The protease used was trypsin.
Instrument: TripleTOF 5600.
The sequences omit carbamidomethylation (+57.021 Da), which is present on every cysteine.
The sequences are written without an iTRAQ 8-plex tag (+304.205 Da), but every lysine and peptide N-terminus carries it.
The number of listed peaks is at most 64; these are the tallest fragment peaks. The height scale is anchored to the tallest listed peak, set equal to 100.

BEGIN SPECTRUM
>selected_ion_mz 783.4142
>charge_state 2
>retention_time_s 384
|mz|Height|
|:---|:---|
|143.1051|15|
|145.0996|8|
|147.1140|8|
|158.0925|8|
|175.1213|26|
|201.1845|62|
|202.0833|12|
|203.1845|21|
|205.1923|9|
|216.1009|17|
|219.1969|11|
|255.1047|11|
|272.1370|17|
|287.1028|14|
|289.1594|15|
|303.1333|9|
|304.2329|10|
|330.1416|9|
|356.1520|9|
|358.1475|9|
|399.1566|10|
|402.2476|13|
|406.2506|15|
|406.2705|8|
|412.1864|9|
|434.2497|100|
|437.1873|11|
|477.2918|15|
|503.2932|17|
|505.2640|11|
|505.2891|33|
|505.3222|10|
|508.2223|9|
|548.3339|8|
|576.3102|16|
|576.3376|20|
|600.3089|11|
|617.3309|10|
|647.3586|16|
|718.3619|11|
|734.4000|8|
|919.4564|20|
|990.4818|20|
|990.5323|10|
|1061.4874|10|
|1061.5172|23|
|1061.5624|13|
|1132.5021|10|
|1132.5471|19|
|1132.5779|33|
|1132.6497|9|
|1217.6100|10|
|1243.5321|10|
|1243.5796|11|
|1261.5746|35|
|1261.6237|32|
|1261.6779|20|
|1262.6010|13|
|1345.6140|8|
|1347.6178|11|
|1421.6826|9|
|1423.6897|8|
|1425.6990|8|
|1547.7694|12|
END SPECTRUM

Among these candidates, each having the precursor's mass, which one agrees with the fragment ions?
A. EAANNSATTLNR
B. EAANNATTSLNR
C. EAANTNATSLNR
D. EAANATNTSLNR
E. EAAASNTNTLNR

EAAASNTNTLNR, choice E. Matched ions (b and y): 10 for A, 9 for B, 9 for C, 9 for D and 14 for E.

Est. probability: 0.99
Ions assigned: 158.0925: y1-NH3, 175.1213: y1, 202.0833: internal-SN, 272.1370: y2-NH3, 289.1594: y2, 330.1416: internal-NTN, 402.2476: y3, 434.2497: b1, 477.2918: a2, 503.2932: y4, 505.2891: b2, 548.3339: a3, 576.3376: b3, 600.3089: y5-NH3, 617.3309: y5, 647.3586: b4, 734.4000: b5, 919.4564: y8, 990.4818: y9, 1061.5172: y10, 1132.5779: y11